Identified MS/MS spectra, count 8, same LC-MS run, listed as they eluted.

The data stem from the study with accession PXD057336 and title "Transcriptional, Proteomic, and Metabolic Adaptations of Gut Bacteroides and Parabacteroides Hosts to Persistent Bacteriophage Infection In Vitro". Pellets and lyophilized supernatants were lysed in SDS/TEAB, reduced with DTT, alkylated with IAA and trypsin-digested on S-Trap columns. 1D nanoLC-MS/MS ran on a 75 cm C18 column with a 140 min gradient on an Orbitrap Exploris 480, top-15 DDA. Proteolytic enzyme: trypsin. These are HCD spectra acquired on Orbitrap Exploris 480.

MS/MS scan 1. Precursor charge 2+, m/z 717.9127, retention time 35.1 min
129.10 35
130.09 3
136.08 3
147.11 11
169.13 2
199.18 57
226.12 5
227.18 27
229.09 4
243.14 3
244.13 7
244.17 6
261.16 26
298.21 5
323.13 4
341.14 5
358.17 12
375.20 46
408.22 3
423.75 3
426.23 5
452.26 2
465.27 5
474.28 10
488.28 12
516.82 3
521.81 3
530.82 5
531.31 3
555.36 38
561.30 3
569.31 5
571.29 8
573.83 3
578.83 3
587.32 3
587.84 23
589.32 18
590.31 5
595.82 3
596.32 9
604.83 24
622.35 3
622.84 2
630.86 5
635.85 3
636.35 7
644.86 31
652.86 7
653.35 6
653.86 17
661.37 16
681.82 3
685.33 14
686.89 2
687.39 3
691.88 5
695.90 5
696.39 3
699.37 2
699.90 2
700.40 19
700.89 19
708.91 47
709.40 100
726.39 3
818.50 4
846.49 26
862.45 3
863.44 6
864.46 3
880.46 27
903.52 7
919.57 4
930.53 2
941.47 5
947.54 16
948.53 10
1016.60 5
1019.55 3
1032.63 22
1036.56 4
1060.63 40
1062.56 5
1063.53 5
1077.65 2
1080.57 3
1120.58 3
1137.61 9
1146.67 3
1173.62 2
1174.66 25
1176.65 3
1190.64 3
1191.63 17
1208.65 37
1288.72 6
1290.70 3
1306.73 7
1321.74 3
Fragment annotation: 709.40 -> p-NH3++; 199.18 -> a2; 708.91 -> p-H2O++; 375.20 -> y3; 1060.63 -> b10; 555.36 -> b5; 1208.65 -> y11; 129.10 -> y1-H2O; 644.86 -> b12++; 227.18 -> b2; 880.46 -> y8; 846.49 -> b8; 261.16 -> y2; 1174.66 -> b11; 604.83 -> y11++; 587.84 -> b11++; 1032.63 -> a10; 1191.63 -> y11-NH3; 661.37 -> y12++; 947.54 -> b9; 358.17 -> y3-NH3; 488.28 -> y4; 147.11 -> y1; 474.28 -> b9++; 1137.61 -> y10; 596.32 -> y11-NH3++; 636.35 -> b12-NH3++; 652.86 -> y12-NH3++; 244.13 -> y2-NH3; 863.44 -> y8-NH3; 1288.72 -> b12; 298.21 -> b3; 530.82 -> b10++; 465.27 -> b9-H2O++; 569.31 -> y10++; 1036.56 -> y9; 818.50 -> a8; 229.09 -> internal NN; 1120.58 -> y10-NH3; 635.85 -> b12-H2O++; 130.09 -> y1-NH3; 521.81 -> b10-H2O++; 423.75 -> b8++; 1146.67 -> a11; 1321.74 -> y12; 1019.55 -> y9-NH3; 243.14 -> y2-H2O; 595.82 -> y11-H2O++; 726.39 -> y6; 578.83 -> b11-H2O++; 862.45 -> y8-H2O; 1190.64 -> y11-H2O
Likeliest peptide: IIATRPGHTINNK [confident, 99%]

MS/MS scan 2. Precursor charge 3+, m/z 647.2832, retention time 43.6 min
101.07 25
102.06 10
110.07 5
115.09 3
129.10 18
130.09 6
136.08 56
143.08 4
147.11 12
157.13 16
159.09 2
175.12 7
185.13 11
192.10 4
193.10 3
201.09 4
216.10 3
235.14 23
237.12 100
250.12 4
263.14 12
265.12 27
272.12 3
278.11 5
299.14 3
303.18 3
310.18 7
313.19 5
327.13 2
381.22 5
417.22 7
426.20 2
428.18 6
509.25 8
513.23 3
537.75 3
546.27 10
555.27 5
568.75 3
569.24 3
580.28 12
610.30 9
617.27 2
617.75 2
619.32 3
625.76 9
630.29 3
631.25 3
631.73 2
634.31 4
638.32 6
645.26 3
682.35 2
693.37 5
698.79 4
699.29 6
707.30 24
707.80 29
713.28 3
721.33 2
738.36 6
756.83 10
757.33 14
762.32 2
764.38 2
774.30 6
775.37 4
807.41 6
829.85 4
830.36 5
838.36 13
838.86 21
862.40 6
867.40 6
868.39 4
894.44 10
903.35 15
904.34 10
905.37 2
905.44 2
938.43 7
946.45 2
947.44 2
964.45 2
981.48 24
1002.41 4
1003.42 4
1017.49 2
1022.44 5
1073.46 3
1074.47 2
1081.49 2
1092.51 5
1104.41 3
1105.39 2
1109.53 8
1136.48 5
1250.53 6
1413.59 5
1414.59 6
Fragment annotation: 237.12 -> a2; 136.08 -> imm Y; 707.80 -> y11++ 13C; 265.12 -> b2; 101.07 -> imm Q; 707.30 -> y11++; 235.14 -> internal YV-CO; 838.86 -> y13++ 13C; 129.10 -> y1-H2O; 757.33 -> y12++ 13C; 838.36 -> y13++; 147.11 -> y1; 263.14 -> internal YV; 102.06 -> imm E; 756.83 -> y12++; 625.76 -> y10++; 509.25 -> b4-H2O; 310.18 -> y2; 428.18 -> b3; 638.32 -> y5; 1414.59 -> y11 13C; 130.09 -> y1-NH3; 862.40 -> y7; 1250.53 -> y10; 699.29 -> y11-NH3++ 13C; 1136.48 -> y9; 278.11 -> internal YN; 1022.44 -> y8; 381.22 -> y3; 1413.59 -> y11; 110.07 -> imm H; 775.37 -> y6; 829.85 -> y13-NH3++; 201.09 -> internal EA; 250.12 -> internal YN-CO; 698.79 -> y11-NH3++; 299.14 -> internal YY-CO; 569.24 -> y9++ 13C; 568.75 -> y9++; 327.13 -> internal YY; 426.20 -> internal YYV
Likeliest peptide: TYYVYNNC[+57.0215]SHQEAYK [confident, 99%]

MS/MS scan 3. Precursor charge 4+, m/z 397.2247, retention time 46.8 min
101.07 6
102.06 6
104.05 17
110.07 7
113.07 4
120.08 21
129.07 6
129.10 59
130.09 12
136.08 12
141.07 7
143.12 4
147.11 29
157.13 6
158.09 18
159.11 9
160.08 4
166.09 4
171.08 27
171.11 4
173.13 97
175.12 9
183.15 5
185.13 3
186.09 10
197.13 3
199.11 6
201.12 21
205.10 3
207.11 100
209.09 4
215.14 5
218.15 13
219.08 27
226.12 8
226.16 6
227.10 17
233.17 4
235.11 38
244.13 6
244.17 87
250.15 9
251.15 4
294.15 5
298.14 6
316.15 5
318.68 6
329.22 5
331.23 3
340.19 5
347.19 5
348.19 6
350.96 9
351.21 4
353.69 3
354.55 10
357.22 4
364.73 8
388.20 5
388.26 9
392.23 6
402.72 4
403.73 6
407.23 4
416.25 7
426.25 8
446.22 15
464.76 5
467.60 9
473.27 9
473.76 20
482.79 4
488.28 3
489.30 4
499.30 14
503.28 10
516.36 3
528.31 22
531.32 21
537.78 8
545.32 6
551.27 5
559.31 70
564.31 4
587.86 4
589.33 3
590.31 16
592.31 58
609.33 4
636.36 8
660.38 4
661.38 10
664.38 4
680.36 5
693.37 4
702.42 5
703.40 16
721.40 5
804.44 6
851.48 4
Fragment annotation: 531.32 -> y9++; 158.09 -> a2; 499.30 -> y4; 354.55 -> y9+++; 186.09 -> b2; 250.15 -> y4++; 350.96 -> y12++++; 467.60 -> y12+++; 175.12 -> y1; 636.36 -> y5; 426.25 -> y7++; 110.07 -> imm H; 102.06 -> imm E; 318.68 -> y5++; 351.21 -> y12++++ 13C; 482.79 -> y8++; 587.86 -> y10++; 851.48 -> y7
Likeliest peptide: NAPEIPISKHPNIR [fairly confident, 90%]

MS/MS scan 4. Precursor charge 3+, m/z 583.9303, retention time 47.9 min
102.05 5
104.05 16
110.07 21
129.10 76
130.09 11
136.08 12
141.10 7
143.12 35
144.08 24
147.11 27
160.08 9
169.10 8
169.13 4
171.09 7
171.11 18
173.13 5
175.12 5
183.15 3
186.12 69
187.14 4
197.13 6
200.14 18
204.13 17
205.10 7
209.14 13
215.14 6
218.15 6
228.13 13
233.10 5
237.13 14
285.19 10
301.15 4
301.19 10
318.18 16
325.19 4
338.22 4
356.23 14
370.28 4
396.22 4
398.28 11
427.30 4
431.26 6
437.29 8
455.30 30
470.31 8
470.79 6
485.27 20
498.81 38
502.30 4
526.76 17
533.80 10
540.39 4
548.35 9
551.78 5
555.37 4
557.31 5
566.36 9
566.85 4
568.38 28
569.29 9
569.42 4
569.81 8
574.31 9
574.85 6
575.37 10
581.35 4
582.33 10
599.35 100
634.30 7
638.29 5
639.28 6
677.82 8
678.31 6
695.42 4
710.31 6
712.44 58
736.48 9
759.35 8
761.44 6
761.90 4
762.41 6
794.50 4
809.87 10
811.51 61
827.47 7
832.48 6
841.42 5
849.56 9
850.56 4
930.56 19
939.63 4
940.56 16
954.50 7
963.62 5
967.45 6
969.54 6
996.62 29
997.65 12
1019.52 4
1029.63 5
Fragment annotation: 129.10 -> y1-H2O; 147.11 -> y1; 110.07 -> imm H; 104.05 -> imm M; 136.08 -> imm Y; 130.09 -> y1-NH3; 809.87 -> y13++; 677.82 -> y11++; 759.35 -> y12++; 205.10 -> a2; 634.30 -> y10++; 173.13 -> y3++; 233.10 -> b2; 102.05 -> imm E
Likeliest peptide: MTYSHEVEHMC[+57.0215]VVK [fairly confident, 90%]
Likely interfering peptide: AVGKVIPALNGK, charge 2, m/z 583.87; its peaks: 171.11 -> b2; 204.13 -> y2; 228.13 -> b3; 318.18 -> y3; 356.23 -> b4; 431.26 -> y4; 455.30 -> b5; 502.30 -> y5; 568.38 -> b6; 599.35 -> y6; 712.44 -> y7; 811.51 -> y8; 996.62 -> y10

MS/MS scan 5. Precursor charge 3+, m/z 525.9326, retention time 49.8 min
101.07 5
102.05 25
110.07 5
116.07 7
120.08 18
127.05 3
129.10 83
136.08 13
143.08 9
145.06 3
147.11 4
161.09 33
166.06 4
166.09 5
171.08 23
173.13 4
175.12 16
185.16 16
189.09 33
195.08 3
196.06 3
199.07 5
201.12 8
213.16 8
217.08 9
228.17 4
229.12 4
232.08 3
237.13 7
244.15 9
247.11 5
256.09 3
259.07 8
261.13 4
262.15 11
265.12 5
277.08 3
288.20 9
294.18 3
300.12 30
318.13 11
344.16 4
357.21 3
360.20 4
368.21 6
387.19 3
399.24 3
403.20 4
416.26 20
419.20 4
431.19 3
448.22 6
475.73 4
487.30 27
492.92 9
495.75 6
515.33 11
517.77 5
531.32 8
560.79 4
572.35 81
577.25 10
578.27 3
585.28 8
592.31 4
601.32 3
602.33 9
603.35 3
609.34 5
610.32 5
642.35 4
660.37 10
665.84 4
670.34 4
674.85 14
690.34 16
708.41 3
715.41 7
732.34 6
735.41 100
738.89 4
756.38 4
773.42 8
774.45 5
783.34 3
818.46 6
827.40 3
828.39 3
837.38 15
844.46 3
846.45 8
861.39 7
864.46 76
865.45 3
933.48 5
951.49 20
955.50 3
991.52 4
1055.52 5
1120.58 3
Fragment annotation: 487.30 -> y4; 102.05 -> imm E; 120.08 -> imm F; 175.12 -> y1; 136.08 -> imm Y; 244.15 -> y4++; 602.33 -> y5; 585.28 -> b5; 861.39 -> b7; 715.41 -> y6; 237.13 -> b2; 732.34 -> b6; 101.07 -> imm Q; 110.07 -> imm H; 670.34 -> y11++; 991.52 -> y8; 844.46 -> y7; 431.19 -> b7++
Likeliest peptide: VHGYQFEIDPSKR [fairly confident, 90%]
Likely interfering peptide: TSEYGVQLR, charge 2, m/z 526.77; its peaks: 189.09 -> b2; 288.20 -> y2; 318.13 -> b3; 416.26 -> y3; 515.33 -> y4; 572.35 -> y5; 735.41 -> y6; 864.46 -> y7; 951.49 -> y8

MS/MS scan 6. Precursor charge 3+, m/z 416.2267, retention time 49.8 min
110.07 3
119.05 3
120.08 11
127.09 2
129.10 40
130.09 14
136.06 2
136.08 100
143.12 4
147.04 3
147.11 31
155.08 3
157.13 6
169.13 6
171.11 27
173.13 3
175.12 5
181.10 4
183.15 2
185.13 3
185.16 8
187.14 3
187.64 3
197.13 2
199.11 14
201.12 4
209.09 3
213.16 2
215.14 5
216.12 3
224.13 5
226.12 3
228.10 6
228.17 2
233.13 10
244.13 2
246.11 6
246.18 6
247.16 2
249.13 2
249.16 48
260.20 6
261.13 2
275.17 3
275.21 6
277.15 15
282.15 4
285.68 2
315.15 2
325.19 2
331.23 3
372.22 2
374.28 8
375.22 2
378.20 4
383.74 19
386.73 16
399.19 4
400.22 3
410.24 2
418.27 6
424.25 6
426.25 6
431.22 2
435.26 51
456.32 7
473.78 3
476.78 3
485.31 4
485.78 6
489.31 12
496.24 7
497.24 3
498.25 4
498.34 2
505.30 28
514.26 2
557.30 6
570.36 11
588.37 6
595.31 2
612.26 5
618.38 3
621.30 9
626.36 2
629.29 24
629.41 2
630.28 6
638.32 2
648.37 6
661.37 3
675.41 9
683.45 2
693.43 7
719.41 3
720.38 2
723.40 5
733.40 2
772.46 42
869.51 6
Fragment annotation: 129.10 -> y1-H2O; 147.11 -> y1; 505.30 -> y5; 629.29 -> b6; 130.09 -> y1-NH3; 418.27 -> y4; 260.20 -> y2; 612.26 -> b6-NH3; 201.12 -> y4-NH3++; 400.22 -> b4; 331.23 -> y3; 618.38 -> y6; 226.12 -> b2-H2O; 497.24 -> b5-NH3; 315.15 -> b6++; 514.26 -> b5; 244.13 -> b2; 372.22 -> a4
Likeliest peptide: DKGVNDLSSALK [confident, 99%]
Likely interfering peptide: YLTPPSVDVKK, charge 3, m/z 416.24; its peaks: 275.21 -> y2; 277.15 -> b2; 374.28 -> y3; 378.20 -> b3; 489.31 -> y4; 588.37 -> y5; 675.41 -> y6; 772.46 -> y7; 869.51 -> y8

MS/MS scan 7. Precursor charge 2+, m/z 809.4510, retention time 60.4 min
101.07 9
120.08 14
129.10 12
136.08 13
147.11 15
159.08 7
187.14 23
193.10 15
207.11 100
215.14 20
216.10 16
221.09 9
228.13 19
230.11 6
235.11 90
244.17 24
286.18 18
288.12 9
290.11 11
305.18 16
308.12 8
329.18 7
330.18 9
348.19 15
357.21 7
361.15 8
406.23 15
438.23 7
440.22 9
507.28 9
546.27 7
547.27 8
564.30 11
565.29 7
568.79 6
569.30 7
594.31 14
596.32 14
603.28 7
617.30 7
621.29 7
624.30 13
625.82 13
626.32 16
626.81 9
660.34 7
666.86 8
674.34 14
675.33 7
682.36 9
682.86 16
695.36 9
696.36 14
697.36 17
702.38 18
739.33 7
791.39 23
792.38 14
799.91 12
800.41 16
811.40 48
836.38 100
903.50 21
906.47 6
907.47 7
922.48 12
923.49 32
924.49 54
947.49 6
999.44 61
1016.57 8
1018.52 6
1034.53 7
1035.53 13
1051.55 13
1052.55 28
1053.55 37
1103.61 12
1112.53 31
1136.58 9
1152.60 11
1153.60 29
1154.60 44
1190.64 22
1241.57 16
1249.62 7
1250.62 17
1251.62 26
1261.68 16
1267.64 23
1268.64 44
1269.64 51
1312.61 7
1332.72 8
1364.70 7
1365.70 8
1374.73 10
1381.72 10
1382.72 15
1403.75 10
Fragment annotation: 244.17 -> y2; 187.14 -> a2; 1190.64 -> y11; 903.50 -> y8; 215.14 -> b2; 286.18 -> b3; 702.38 -> y14++; 1261.68 -> y12; 147.11 -> y1; 129.10 -> y1-H2O; 1103.61 -> y10; 1374.73 -> b14; 1403.75 -> y14; 1332.72 -> y13; 1016.57 -> y9; 666.86 -> y13++
Likeliest peptide: TLAAASSLGMTEKLPK [fairly confident, 90%]
Likely interfering peptide: GYSAELYPDGEAGYK, charge 2, m/z 810.36; its peaks: 221.09 -> b2; 308.12 -> b3; 438.23 -> y4; 621.29 -> b6; 624.30 -> y6; 836.38 -> y8; 999.44 -> y9; 1112.53 -> y10; 1241.57 -> y11; 1312.61 -> y12

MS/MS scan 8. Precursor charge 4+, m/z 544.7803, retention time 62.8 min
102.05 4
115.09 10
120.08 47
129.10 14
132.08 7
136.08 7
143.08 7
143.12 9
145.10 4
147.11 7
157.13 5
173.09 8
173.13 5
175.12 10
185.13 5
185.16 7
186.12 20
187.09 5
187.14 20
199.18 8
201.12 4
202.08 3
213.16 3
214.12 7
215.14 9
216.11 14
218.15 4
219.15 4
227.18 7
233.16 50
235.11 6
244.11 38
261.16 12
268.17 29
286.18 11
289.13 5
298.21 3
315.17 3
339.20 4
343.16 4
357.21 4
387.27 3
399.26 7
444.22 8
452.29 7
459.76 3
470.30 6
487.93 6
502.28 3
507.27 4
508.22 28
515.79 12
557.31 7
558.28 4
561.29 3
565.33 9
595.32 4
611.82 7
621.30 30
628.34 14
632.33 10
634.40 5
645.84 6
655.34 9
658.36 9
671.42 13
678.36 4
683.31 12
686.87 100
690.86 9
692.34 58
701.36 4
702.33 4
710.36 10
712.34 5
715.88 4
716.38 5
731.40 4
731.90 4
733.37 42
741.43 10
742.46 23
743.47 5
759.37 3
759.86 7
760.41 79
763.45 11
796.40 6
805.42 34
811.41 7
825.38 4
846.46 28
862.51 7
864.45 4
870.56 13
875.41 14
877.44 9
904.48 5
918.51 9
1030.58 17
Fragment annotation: 120.08 -> imm F; 129.10 -> y1-H2O; 683.31 -> b8; 763.45 -> y6; 115.09 -> a2; 655.34 -> y12++; 690.86 -> y13++; 147.11 -> y1; 862.51 -> y7; 611.82 -> y11++; 143.08 -> b2; 796.40 -> b9; 634.40 -> y5; 102.05 -> imm E; 502.28 -> y9-NH3++
Likeliest peptide: AASSHTGAIASSDSAVEALFRK [fairly confident, 90%]
Likely interfering peptide: IFGGEVC[+57.0215]KAGNIIVR, charge 3, m/z 544.97; its peaks: 175.12 -> y1; 261.16 -> b2; 387.27 -> y3; 671.42 -> y6; 742.46 -> y7; 870.56 -> y8; 1030.58 -> y9